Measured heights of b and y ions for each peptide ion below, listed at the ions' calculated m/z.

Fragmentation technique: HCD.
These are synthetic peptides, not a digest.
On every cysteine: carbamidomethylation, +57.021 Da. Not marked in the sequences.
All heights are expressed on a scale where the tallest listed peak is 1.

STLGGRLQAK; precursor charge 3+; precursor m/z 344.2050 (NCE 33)
147.113;0.434 = y1
189.087;0.203 = b2
218.150;0.182 = y2
230.150;0.029 = y4 2+
336.711;0.026 = y6 2+
346.208;0.026 = y3
365.222;0.484 = y7 2+
421.764;0.309 = y8 2+
459.293;0.060 = y4
472.288;0.030 = y9 2+
615.394;0.015 = y5
672.415;0.109 = y6
729.437;1.000 = y7
842.521;0.035 = y8

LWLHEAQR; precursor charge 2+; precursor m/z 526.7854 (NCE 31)
175.119;0.092 = y1
300.171;0.603 = b2
303.178;0.036 = y2
320.662;0.574 = y5 2+
374.215;0.167 = y3
377.204;0.436 = y6 2+
413.255;0.029 = b3
470.243;0.298 = y7 2+
503.257;0.428 = y4
550.314;0.028 = b4
640.316;0.982 = y5
679.356;0.030 = b5
753.400;1.000 = y6
878.452;0.010 = b7
939.480;0.110 = y7

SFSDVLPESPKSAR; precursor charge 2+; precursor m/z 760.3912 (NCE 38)
175.119;0.054 = y1
235.108;0.212 = b2
246.156;0.012 = y2
322.140;0.042 = b3
333.188;0.021 = y3
387.709;0.005 = y7 2+
436.235;0.111 = y8 2+
437.167;0.166 = b4
461.283;0.005 = y4
492.777;0.020 = y9 2+
536.235;0.051 = b5
542.311;0.006 = y10 2+
558.336;0.088 = y5
645.368;0.206 = y6
649.319;0.006 = b6
774.410;0.052 = y7
871.463;1.000 = y8
984.547;0.232 = y9
1083.616;0.060 = y10
1198.643;0.030 = y11
1285.675;0.057 = y12

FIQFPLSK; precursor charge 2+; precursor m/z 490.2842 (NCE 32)
147.113;0.058 = y1
222.644;0.046 = y4 2+
234.145;0.274 = y2
261.160;0.199 = b2
347.229;0.058 = y3
360.208;0.010 = y6 2+
389.218;0.098 = b3
416.750;0.025 = y7 2+
444.282;1.000 = y4
536.287;0.012 = b4
591.350;0.446 = y5
633.340;0.004 = b5
719.409;0.526 = y6
746.424;0.003 = b6
832.493;0.107 = y7

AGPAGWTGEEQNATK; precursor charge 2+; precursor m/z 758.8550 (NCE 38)
129.066;0.077 = b2
147.113;0.394 = y1
226.119;1.000 = b3
248.160;0.120 = y2
297.156;0.159 = b4
319.198;0.130 = y3
354.177;0.132 = b5
433.241;0.235 = y4
561.299;0.116 = y5
690.342;0.126 = y6
876.406;0.434 = y8
977.453;0.602 = y9
1163.533;0.217 = y10
1220.554;0.258 = y11

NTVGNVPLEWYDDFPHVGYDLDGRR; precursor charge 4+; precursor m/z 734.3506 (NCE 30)
130.085;0.013 = y3 3+
175.119;0.153 = y1
194.624;0.085 = y3 2+
216.098;0.377 = b2
308.680;0.089 = y5 2+
315.166;0.098 = b3
388.242;0.278 = y3
428.886;0.035 = y11 3+
476.236;0.090 = y8 2+
486.231;0.086 = b5
525.770;0.030 = y9 2+
585.299;0.248 = b6
594.299;0.070 = y10 2+
608.948;0.031 = y15 3+
616.353;0.040 = y5
642.826;0.469 = y11 2+
670.975;0.066 = y16 3+
716.360;0.889 = y12 2+
773.873;0.403 = y13 2+
784.034;0.878 = y19 3+
817.057;0.069 = y20 3+
831.387;0.469 = y14 2+
912.919;0.957 = y15 2+
924.479;0.027 = b9
1005.958;1.000 = y16 2+
1070.480;0.710 = y17 2+
1127.022;0.303 = y18 2+
1175.548;0.794 = y19 2+
1431.713;0.031 = y12

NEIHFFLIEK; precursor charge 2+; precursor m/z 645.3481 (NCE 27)
147.113;0.340 = y1
244.093;1.000 = b2
276.155;0.394 = y2
321.156;0.004 = b5 2+
357.177;0.362 = b3
389.239;0.160 = y3
394.690;0.005 = b6 2+
451.232;0.019 = b7 2+
467.263;0.474 = y7 2+
494.236;0.276 = b4
502.324;0.106 = y4
507.774;0.008 = b8 2+
523.805;0.618 = y8 2+
572.295;0.007 = b9 2+
588.327;0.117 = y9 2+
641.304;0.188 = b5
649.392;0.250 = y5
788.373;0.158 = b6
796.460;0.482 = y6
901.457;0.297 = b7
933.519;0.752 = y7
1014.541;0.183 = b8
1046.603;0.221 = y8
1143.583;0.116 = b9
1175.646;0.007 = y9

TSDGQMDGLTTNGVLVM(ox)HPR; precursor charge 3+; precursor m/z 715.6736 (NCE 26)
175.119;0.125 = y1
189.087;0.650 = b2
272.172;0.579 = y2
304.114;0.130 = b3
384.713;0.132 = y6 2+
409.231;0.316 = y3
489.194;0.269 = b5
556.266;0.521 = y4
620.827;0.344 = y11 2+
655.334;0.722 = y5
705.880;0.393 = y13 2+
763.393;0.664 = y14 2+
768.419;0.931 = y6
828.913;1.000 = y15 2+
921.453;0.328 = y17 2+
924.508;0.427 = y8
978.967;0.482 = y18 2+
1278.527;0.145 = b13

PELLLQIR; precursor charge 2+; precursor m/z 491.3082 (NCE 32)
175.119;0.220 = y1
227.103;0.792 = b2
340.187;0.421 = b3
529.346;0.459 = y4
642.430;0.525 = y5
755.514;1.000 = y6
884.556;0.667 = y7

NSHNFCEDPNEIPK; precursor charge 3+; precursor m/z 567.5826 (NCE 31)
147.113;0.122 = y1
244.166;0.773 = y2
300.630;0.073 = b5 2+
339.141;0.084 = b3
349.198;0.571 = y6 2+
357.250;0.091 = y3
380.645;0.069 = b6 2+
406.711;0.061 = y7 2+
445.167;0.025 = b7 2+
453.184;0.210 = b4
486.292;0.056 = y4
502.680;0.060 = b8 2+
600.253;0.365 = b5
672.749;0.057 = b11 2+
697.388;1.000 = y6
760.283;0.236 = b6
812.415;0.231 = y7
889.326;0.098 = b7
941.457;0.145 = y8
1004.353;0.234 = b8

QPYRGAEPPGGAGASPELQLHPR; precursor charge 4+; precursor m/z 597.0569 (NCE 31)
175.119;0.116 = y1
205.119;0.064 = y3 2+
226.119;0.066 = b2
261.661;0.048 = y4 2+
272.172;0.730 = y2
325.690;0.045 = y5 2+
382.232;0.163 = y6 2+
409.231;0.501 = y3
450.222;0.056 = b8 2+
495.280;0.798 = y8 2+
496.264;0.352 = y15 3+
522.315;0.427 = y4
528.615;1.000 = y16 3+
538.796;0.179 = y9 2+
555.770;0.041 = b11 2+
574.315;0.068 = y10 2+
591.289;0.139 = b12 2+
602.305;0.045 = b5
602.825;0.221 = y11 2+
638.344;0.083 = y12 2+
650.373;0.472 = y5
655.318;0.047 = b14 2+
666.855;0.133 = y13 2+
695.365;0.261 = y14 2+
743.892;0.791 = y15 2+
763.457;0.247 = y6
792.418;0.270 = y16 2+
802.384;0.325 = b7
892.500;0.101 = y7
989.553;0.417 = y8
1076.585;0.125 = y9
1204.643;0.044 = y11

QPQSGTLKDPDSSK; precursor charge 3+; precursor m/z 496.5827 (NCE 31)
147.113;0.268 = y1
161.092;0.026 = y3 2+
226.119;0.158 = b2
234.145;0.107 = y2
267.132;0.101 = y5 2+
321.177;0.315 = y3
388.693;0.157 = y7 2+
436.204;0.054 = y4
445.235;0.110 = y8 2+
495.759;0.115 = y9 2+
524.269;0.294 = y10 2+
533.257;1.000 = y5
567.786;0.816 = y11 2+
631.815;0.214 = y12 2+
648.284;0.450 = y6
671.318;0.067 = b13 2+
680.341;0.114 = y13 2+
776.378;0.177 = y7

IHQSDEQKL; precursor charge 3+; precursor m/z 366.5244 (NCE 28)
132.102;0.339 = y1
251.150;1.000 = b2
260.197;0.529 = y2
379.209;0.442 = b3
388.255;0.292 = y3
466.241;0.257 = b4
517.298;0.306 = y4
581.268;0.347 = b5

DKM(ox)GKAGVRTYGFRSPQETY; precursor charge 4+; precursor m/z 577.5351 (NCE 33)
182.081;1.000 = y1
244.129;0.192 = b2
283.129;0.340 = y2
288.644;0.012 = b5 2+
320.508;0.003 = b9 3+
324.163;0.016 = b6 2+
354.190;0.002 = b10 3+
391.165;0.036 = b3
412.171;0.004 = y3
448.186;0.006 = b4
480.258;0.015 = b9 2+
528.609;0.023 = b14 3+
557.619;0.035 = b15 3+
576.281;0.023 = b5
577.953;0.008 = y15 3+
589.970;0.023 = b16 3+
612.314;0.030 = b11 2+
632.656;0.365 = b17 3+
639.659;0.025 = y17 3+
675.671;0.495 = b18 3+
704.340;0.050 = b7
709.353;0.191 = b19 3+
714.359;0.007 = b13 2+
731.369;0.008 = y19 3+
830.908;0.025 = y14 2+
866.426;0.031 = y15 2+
1013.002;0.012 = b18 2+